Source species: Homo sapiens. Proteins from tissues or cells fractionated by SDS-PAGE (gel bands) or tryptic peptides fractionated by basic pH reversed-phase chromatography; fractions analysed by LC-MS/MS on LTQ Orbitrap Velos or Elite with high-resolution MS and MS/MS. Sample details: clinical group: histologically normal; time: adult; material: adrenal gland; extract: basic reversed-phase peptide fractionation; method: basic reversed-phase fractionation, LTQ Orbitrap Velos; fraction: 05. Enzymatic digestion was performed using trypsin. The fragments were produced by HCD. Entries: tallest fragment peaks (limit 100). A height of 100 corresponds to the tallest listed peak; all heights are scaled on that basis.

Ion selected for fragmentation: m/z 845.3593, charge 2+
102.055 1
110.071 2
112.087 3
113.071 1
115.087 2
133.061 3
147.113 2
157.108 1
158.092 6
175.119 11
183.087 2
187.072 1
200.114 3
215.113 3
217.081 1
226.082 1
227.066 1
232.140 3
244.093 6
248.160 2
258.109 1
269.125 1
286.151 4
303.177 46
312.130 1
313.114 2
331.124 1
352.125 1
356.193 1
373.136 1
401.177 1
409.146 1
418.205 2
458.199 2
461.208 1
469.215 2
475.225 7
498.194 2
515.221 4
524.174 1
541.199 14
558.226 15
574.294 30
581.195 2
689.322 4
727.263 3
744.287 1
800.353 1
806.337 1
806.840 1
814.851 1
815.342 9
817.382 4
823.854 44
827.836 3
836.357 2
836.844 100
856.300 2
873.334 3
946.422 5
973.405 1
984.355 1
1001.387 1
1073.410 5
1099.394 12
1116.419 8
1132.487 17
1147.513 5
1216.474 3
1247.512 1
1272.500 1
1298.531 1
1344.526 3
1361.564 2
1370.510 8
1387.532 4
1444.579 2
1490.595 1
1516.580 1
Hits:
#1 [Carbamyl]-REGGDGEEQDVGDAGR [confident]
PTMs: carbamylation on the N-terminus; Elemental formula: C63H100N24O31; Mass error: +3.2 ppm; Intensity explained: 75%; Species: Homo sapiens; Neutral mass: 1688.704 Da; Residues whose order the peaks leave open: G6-E7
Matched peaks: Imm-E 102.055 | Imm-R-17 112.087 | y1-18 157.108 | y1-17 158.092 | y1 175.119 | internal EG 187.072 | b1 200.114 | y2-17 215.113 | y2 232.140 | internal QD 244.093 | internal EQ 258.109 | y3-17 286.151 | y3 303.177 | b2-17 312.130 | internal EQD 373.136 | y4-17 401.177 | y4 418.205 | y5-17 458.199 | y5 475.225 | b5-17 541.199 | b5 558.226 | y6 574.294 | y7 689.322 | b7-17 727.263 | b7 744.287 | y8-17 800.353 | y8 817.382 | precursor-18^2 836.357 | precursor-17^2 836.844 | b8-17 856.300 | b8 873.334 | y9 946.422 | b9-17 984.355 | b9 1001.387 | b10-17 1099.394 | b10 1116.419 | y11 1132.487 | y12 1247.512 | b12 1272.500 | y14-17 1344.526 | y14 1361.564 | b13-17 1370.510 | b13 1387.532 | y15 1490.595